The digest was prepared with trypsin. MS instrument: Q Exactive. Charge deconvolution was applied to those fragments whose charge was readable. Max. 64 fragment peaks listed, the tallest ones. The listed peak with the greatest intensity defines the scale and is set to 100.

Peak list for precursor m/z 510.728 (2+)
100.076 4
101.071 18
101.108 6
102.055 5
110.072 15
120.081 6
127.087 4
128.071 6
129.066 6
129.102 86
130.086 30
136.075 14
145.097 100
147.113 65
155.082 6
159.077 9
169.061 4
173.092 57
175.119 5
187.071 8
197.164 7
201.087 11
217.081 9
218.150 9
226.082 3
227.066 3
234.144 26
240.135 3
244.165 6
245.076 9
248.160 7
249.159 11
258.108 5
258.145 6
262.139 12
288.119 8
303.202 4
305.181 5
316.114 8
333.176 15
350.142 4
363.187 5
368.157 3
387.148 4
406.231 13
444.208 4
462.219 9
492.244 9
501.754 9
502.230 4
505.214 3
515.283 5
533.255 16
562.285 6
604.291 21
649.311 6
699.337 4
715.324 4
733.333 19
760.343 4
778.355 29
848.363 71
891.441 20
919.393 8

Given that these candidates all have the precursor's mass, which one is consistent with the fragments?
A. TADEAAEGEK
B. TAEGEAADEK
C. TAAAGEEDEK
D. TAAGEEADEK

A - TADEAAEGEK. Totals of matched b and y ions: 10 for A, 6 for B, 4 for C and 5 for D.

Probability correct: 99%
Ion assignments: 101.11 = imm(K) | 102.06 = imm(E) | 129.10 = y1-18 | 130.09 = y1-17 | 145.10 = a2 | 147.11 = y1 | 155.08 = b2-18 | 159.08 = internal-AD-28 | 173.09 = b2 | 187.07 = internal-AD | 201.09 = internal-EA | 217.08 = internal-DE-28 | 227.07 = internal-DE-18 | 245.08 = internal-DE | 258.11 = internal-AEG | 258.15 = y2-18 | 288.12 = b3 | 316.11 = internal-ADE | 333.18 = y3 | 387.15 = internal-ADEA | 444.21 = y4-18 | 462.22 = y4 | 533.26 = y5 | 604.29 = y6 | 715.32 = y7-18 | 733.33 = y7 | 848.36 = y8 | 919.39 = y9